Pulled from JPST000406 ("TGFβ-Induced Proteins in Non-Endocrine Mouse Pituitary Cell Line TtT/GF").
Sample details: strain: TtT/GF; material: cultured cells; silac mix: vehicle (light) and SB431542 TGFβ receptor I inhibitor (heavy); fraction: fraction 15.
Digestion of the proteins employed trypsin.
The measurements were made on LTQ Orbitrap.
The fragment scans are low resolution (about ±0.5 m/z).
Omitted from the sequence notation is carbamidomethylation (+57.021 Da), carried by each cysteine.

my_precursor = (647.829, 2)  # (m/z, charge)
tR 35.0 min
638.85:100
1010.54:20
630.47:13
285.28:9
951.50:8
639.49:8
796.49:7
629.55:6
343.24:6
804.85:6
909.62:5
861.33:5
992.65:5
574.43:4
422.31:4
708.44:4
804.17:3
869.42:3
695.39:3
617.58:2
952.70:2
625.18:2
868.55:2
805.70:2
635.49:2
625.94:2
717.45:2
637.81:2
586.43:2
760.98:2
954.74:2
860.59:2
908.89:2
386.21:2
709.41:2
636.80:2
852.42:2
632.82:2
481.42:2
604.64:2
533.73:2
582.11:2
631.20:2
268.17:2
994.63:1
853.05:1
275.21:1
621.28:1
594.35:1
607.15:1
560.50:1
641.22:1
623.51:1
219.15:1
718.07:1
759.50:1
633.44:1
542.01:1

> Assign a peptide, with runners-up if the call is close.
* FHTITTSYYR[Label:13C(6)] - 0.99

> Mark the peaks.
m/z 638.85: prec-H2O(2+)
m/z 1010.54: y_8
m/z 285.28: b_2
m/z 951.50: b_8
m/z 796.49: y_6
m/z 909.62: y_7
m/z 992.65: y_8-H2O
m/z 574.43: y_9(2+)
m/z 695.39: y_5

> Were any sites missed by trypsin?
The peptide contains none.